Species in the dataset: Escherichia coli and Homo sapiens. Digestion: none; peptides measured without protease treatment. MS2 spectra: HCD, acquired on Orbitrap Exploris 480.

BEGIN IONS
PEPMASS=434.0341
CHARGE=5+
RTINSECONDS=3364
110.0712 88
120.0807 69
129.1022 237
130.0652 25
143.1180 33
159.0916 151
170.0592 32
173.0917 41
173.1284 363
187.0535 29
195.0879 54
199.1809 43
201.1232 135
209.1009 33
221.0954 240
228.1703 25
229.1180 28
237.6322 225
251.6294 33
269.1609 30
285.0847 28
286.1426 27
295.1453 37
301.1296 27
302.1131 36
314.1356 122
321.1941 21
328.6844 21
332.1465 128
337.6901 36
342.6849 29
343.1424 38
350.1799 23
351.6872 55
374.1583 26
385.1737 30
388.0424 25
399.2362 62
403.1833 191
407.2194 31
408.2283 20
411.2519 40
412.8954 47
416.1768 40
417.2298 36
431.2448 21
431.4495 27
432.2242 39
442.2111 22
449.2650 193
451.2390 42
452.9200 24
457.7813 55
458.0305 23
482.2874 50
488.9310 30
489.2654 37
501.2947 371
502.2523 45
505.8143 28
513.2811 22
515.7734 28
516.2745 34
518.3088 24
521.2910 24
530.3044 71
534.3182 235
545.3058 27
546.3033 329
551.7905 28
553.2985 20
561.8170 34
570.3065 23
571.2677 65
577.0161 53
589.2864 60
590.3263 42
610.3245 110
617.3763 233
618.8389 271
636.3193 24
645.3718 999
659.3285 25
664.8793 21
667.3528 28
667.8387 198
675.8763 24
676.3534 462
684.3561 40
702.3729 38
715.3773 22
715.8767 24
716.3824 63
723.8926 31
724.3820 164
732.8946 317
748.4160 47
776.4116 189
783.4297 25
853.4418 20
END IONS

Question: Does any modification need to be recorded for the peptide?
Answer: Negative.

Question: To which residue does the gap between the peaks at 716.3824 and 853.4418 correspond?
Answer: Gap 137.0594: histidine (H), residue mass 137.0589.

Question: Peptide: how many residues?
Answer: It contains 19 residues.

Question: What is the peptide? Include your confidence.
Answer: GHHAVSLLDGGLRHWLRQN
Reliability: confident
Alternative assignments: -

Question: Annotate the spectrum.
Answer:
imm H 110.0712
imm W 159.0916
b2 195.0879
b5^2 251.6294
b6-H2O^2 286.1426
b6^2 295.1453
b3-H2O 314.1356
b3 332.1465
b7-H2O^2 342.6849
y5-NH3^2 350.1799
b7^2 351.6872
b4-H2O 385.1737
b4 403.1833
b8^2 408.2283
y10^3 412.8954
y11^3 451.2390
y12^3 488.9310
y12^3 M+1 489.2654
b5 502.2523
y4-NH3 513.2811
y4 530.3044
y8-NH3^2 553.2985
y8^2 561.8170
b12-H2O^2 570.3065
b6-H2O 571.2677
b6 589.2864
y9^2 590.3263
y10-NH3^2 610.3245
y10^2 618.8389
y11-H2O^2 667.3528
y11-NH3^2 667.8387
y11^2 676.3534
b7-H2O 684.3561
b7 702.3729
y5 716.3824
y12-H2O^2 723.8926
y12-NH3^2 724.3820
y12^2 732.8946
y6 853.4418

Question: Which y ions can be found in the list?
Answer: y4, y5, y6, y8, y9, y10, y11 and y12.

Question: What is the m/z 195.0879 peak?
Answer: m/z 195.0879, ion b2, the first 2 residues (GH), charge 1+.